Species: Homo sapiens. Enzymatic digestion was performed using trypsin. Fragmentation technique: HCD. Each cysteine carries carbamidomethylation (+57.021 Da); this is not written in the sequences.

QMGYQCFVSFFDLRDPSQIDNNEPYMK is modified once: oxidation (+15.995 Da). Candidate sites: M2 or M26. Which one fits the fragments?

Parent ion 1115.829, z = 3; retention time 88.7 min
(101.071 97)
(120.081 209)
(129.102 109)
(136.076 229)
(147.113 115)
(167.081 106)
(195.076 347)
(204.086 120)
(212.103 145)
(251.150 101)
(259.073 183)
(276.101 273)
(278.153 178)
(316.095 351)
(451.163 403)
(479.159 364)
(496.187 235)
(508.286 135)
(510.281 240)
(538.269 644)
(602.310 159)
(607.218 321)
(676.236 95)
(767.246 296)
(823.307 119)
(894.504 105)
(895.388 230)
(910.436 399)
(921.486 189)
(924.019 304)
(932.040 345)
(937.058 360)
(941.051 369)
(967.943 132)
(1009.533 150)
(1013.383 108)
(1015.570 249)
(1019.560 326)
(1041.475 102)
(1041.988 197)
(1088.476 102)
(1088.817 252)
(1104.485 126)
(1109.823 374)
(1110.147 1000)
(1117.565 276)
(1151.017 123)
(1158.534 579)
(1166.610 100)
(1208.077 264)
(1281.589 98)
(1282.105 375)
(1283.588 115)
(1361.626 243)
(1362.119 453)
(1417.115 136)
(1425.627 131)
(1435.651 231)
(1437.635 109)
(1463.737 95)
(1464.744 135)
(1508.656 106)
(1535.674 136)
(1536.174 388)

The site of modification is M2; the peptide is QM(ox)GYQCFVSFFDLRDPSQIDNNEPYMK. The signal assigned to y(4)+ at 538.269, y(15)++ at 910.436 and y(19)++ at 1158.534 is compatible with M2 and not with M26.

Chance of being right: 99%
What each peak is: 101.07 = a(1)+ | 120.08 = F immonium | 129.10 = y(1)-H2O+ | 136.08 = Y immonium | 147.11 = y(1)+ | 212.10 = b(2)-CH4SO+ | 259.07 = b(2)-NH3+ | 276.10 = b(2)+ | 278.15 = y(2)+ | 316.10 = b(3)-NH3+ | 479.16 = b(4)-NH3+ | 496.19 = b(4)+ | 538.27 = y(4)+ | 607.22 = b(5)-NH3+ | 767.25 = b(6)-NH3+ | 895.39 = y(7)+ | 910.44 = y(15)++ | 967.94 = y(16)++ | 1013.38 = b(8)-NH3+ | 1041.48 = y(17)++ | 1109.82 = parent-H2O+++ | 1110.15 = parent-NH3+++ | 1158.53 = y(19)++ | 1208.08 = y(20)++ | 1281.59 = y(21)++ | 1361.63 = y(22)++ | 1362.12 = y(22)++ M+1 | 1417.12 = y(23)-NH3++ | 1425.63 = y(23)++ | 1435.65 = y(12)+ | 1535.67 = y(25)++ | 1536.17 = y(25)++ M+1